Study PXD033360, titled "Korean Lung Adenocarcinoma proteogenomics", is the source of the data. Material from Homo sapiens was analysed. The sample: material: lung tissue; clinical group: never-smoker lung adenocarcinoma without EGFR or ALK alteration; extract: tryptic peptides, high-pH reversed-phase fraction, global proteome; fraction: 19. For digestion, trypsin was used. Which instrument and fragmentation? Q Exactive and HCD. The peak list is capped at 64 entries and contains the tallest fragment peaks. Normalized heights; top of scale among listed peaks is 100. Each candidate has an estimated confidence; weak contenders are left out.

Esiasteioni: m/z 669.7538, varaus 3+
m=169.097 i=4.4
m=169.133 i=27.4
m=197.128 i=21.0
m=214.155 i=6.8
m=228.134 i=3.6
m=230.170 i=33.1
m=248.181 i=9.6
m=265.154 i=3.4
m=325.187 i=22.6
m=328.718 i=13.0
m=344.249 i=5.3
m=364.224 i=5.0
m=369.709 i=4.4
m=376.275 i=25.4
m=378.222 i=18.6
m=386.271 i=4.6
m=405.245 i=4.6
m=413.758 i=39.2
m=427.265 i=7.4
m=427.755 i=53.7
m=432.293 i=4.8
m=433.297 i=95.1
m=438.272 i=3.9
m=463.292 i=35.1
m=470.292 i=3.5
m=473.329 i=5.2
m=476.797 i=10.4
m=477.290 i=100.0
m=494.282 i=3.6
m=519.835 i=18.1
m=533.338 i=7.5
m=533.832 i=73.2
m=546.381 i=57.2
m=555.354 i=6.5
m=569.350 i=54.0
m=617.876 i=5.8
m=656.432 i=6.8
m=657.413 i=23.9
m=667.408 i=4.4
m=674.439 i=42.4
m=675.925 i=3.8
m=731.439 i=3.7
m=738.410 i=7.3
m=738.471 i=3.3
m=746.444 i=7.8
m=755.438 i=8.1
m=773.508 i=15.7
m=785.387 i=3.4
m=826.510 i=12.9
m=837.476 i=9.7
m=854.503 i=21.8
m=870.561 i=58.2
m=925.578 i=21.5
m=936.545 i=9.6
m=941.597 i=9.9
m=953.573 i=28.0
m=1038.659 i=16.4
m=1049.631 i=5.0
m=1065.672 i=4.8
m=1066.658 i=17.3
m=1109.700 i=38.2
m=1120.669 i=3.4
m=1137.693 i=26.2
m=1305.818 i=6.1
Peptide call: (tmt)-RTPNGVVLAPVQLGK(tmt)
P(correct): 0.99
Formula: C85[13C]8H161N23[15N]2O23
Calculated mass: 2006.2406 Da
Intensity explained: 82%
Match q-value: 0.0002
Protein: Cytoplasmic dynein 1 heavy chain 1 (DYNC1H1, Q14204)
Protein positions: 2643-2657
Protein's organism: Homo sapiens
Order taken from the database: T2-G5
Fragment annotation: 169.097 int(AP), 169.133 int(PV-28), 197.128 int(PV), 228.134 int(VQ), 230.170 intact tag, 325.187 int(PVQ), 369.709 b5-17^2+, 376.275 y1, 378.222 b5^2+, 386.271 b1, 427.755 b6^2+, 433.297 y2, 438.272 int(PVQL), 470.292 b2-17, 477.290 b7^2+, 533.832 b8^2+, 546.381 y3, 569.350 b9^2+, 617.876 b10^2+, 656.432 y4-18, 657.413 y4-17, 667.408 b11^2+, 674.439 y4, 731.439 b12^2+, 738.410 b5-17, 755.438 b5, 773.508 y5, 826.510 a6, 837.476 b6-17, 854.503 b6, 870.561 y6, 925.578 a7, 936.545 b7-17, 941.597 y7, 953.573 b7, 1038.659 a8, 1049.631 b8-17, 1066.658 b8, 1109.700 a9, 1120.669 b9-17, 1137.693 b9